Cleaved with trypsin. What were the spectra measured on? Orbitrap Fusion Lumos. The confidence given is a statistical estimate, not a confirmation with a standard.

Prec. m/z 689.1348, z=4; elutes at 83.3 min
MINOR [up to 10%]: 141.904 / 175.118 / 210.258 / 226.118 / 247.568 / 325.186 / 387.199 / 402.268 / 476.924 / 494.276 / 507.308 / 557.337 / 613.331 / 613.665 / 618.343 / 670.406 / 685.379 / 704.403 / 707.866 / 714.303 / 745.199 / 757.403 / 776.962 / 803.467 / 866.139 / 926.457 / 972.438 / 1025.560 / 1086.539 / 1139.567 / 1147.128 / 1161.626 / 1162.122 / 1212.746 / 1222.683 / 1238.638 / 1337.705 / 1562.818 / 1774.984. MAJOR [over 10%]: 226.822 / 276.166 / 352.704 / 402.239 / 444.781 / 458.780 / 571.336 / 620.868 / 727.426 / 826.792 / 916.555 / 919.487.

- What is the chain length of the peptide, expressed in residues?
  Residues: 22.

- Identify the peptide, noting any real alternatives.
    (+304.21)-RAGDVIPQVVNVVLSERPEDTR - 99%

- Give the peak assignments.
  - 276.17: y2
- 352.70: b4++
- 826.79: b20+++
- 571.34: b8++
- 458.78: b6++
- 919.49: y16++
- 620.87: b9++
- 727.43: b11++
- 402.24: b5++
- 916.56: b6
- 670.41: b10++
- 1025.56: y18++
- 704.40: b4
- 226.12: internal PQ
- 803.47: b5
- 507.31: b7++
- 776.96: b12++
- 613.67: y16+++ isotope
- 175.12: y1
- 972.44: y8-NH3
- 325.19: internal PQV
- 757.40: y13++
- 707.87: y12++
- 613.33: y16+++
- 387.20: y6++

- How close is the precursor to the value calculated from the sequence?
  Taking 689.1362 as the calculated m/z, the error equals -2.0 ppm.

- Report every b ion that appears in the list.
  b4, b5, b6, b7, b8, b9, b10, b11, b12 and b20.

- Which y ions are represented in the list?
  y1, y2, y6, y12, y13, y16 and y18.